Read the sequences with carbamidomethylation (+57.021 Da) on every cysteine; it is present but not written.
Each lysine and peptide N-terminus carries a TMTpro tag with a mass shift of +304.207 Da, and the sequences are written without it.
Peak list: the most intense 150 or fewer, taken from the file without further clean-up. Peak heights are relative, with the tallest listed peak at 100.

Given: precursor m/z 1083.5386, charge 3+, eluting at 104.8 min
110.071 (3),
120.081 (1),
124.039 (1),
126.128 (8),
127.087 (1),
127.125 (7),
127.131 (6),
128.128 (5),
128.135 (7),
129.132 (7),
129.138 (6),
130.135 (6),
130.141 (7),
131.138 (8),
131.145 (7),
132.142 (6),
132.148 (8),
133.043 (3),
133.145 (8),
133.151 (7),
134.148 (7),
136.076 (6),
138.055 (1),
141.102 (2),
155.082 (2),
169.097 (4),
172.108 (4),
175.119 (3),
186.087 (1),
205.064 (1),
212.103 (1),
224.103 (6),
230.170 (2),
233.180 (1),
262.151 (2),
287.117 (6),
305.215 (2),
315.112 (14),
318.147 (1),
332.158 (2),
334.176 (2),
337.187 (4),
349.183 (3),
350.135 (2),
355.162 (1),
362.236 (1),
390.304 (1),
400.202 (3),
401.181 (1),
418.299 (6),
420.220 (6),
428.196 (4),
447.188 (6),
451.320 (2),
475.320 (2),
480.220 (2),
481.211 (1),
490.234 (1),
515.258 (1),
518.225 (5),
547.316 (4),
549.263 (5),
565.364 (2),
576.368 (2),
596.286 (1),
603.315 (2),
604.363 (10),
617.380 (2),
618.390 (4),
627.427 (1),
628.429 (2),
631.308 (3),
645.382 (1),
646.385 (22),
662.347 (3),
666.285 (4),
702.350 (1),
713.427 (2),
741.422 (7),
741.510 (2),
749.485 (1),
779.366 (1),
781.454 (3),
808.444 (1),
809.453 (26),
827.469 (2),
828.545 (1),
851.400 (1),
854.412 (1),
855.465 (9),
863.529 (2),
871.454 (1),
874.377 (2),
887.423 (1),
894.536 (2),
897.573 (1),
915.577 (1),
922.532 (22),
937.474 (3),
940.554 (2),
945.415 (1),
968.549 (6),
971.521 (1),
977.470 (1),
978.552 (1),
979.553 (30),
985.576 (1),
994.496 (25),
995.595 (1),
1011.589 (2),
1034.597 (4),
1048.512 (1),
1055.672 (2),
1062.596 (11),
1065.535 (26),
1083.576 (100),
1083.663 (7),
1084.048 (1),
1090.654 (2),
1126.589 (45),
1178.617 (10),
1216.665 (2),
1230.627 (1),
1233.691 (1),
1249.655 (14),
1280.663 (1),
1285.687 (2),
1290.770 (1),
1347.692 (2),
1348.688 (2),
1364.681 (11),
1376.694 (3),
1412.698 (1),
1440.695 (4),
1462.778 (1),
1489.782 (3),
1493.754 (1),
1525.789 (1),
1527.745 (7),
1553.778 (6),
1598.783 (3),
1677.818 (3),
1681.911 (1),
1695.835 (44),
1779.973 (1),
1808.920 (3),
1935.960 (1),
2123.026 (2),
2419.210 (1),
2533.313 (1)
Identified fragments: b(8) = 1126.589 | y(16) = 1695.835 | b(7) = 979.553 | b(5) = 809.453 | y(10) = 1065.535 | y(9) = 994.496 | b(4) = 646.385 | b(6) = 922.532 | y(12) = 1249.655 | int. PGC = 315.112 | y(13) = 1364.681 | b(8)-CH4SO = 1062.596 | y(11) = 1178.617 | reporter ion = 131.138 | reporter ion = 133.145 | reporter ion = 132.148 | reporter ion = 126.128 | reporter ion = 133.151 | reporter ion = 130.141 | reporter ion = 134.148 | reporter ion = 128.135 | reporter ion = 127.125 | y(14) = 1527.745 | reporter ion = 129.132 | reporter ion = 131.145 | reporter ion = 130.135 | Y immonium = 136.076 | int. PAYD = 447.188 | b(12) = 1553.778 | reporter ion = 127.131 | reporter ion = 132.142 | y(4) = 420.220 | reporter ion = 129.138 | y(5) = 549.263 | reporter ion = 128.128 | int. PAYDA = 518.225 | a(4) = 618.390 | b(3) = 547.316 | b(11) = 1440.695 | int. PGCL = 428.196 | int. PA = 169.097 | y(15) = 1598.783 | y(8) = 937.474 | y(6) = 662.347 | a(5) = 781.454 | y(16)-H2O = 1677.818 | b(11)-CH4SO = 1376.694 | y(3) = 349.183 | y(17) = 1808.920 | C(cam) immonium = 133.043 | b(12)-CH4SO = 1489.782 | y(1) = 175.119 | int. PAYDAL = 631.308 | y(3)-NH3 = 332.158 | int. PG = 155.082 | int. PA-CO = 141.102 | y(20) = 2123.026 | a(6) = 894.536 | b(10)-CH4SO = 1216.665 | tag ion = 305.215 | int. YLG = 334.176 | y(2) = 262.151 | int. AYD = 350.135 | a(12) = 1525.789 | b(10) = 1280.663 | int. PGCLPA = 596.286 | int. LGM[Oxidation] = 318.147 | a(11) = 1412.698 | int. YLGM[Oxidation] = 481.211 | F immonium = 120.081 | b(1) = 362.236 | b(16)-CH4SO = 1935.960 | y(9)-NH3 = 977.470 | y(10)-NH3 = 1048.512 | int. GM[Oxidation] = 205.064 | int. PG-CO = 127.087 | int. QG = 186.087
Match: GQGVYLGM[Oxidation]PGCLPAYDALAGQFIEASSR, probability 99%
Modified residues: oxidation on M8
Explained intensity: 68%
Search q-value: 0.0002
Protein match: Endoplasmic reticulum resident protein 29 (Erp29, P52555)
Position in protein: 147-174
Precursor neutral mass: 3247.594 Da
Order taken from the database: Q2-G3, P9-G10, Q21-F22

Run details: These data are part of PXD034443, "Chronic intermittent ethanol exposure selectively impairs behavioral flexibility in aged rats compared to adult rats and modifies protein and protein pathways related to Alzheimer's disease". Taxonomy: Rattus norvegicus. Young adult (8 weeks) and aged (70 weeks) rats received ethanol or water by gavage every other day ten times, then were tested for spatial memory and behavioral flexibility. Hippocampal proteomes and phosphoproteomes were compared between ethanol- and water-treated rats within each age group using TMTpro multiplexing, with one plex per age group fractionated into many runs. Sample conditions: material: hippocampus; time: young adult (8 weeks old at start); tmt mix: ethanol gavage and water gavage rats; fraction: 6. For digestion, trypsin was used. Note that the instrument was Q Exactive HF.